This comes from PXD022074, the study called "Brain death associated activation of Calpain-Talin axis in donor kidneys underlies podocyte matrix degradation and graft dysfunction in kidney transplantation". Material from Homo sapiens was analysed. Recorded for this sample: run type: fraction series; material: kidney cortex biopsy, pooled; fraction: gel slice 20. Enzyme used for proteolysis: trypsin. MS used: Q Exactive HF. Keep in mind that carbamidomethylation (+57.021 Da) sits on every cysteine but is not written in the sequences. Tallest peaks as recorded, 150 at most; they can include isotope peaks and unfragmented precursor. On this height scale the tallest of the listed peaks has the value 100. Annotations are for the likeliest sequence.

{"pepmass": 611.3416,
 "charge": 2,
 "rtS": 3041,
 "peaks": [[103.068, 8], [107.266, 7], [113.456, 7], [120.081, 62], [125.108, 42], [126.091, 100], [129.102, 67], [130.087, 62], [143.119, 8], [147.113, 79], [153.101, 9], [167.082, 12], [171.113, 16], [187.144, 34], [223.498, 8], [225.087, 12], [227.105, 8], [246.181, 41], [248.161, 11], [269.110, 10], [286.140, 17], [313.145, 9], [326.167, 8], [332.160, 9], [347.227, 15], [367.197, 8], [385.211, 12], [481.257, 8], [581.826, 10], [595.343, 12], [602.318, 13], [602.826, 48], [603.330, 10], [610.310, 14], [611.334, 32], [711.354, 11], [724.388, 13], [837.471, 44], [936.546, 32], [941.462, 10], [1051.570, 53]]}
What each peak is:
y1 147.113
y2 246.181
y3 347.227
y5 595.343
y6 724.388
y7 837.471
y8 936.546
y9 1051.570
b1 171.113
b2 286.140
b3 385.211
y1-H2O 129.102
y1-NH3 130.087
b2-NH3 269.110
b3-H2O 367.197
b6-NH3 711.354
a1 143.119
p-NH3++ 602.826
imm F 120.081
p-NH3++ 13C 603.330
Top candidate: [+42.0106]-KDVLETFTVK
Conf.: good, 90%
Mods: acetylation on the N-terminus
Theoretical neutral mass: 1220.6653 Da
Precursor error: +2.8 ppm
Explained intensity: 63%
Bonds covered: 8 of 9
Source protein: CD9 antigen (CD9, P21926)
Species: Homo sapiens
Measured neutral mass: 1220.669 Da
Stretches of unproven order: T6-F7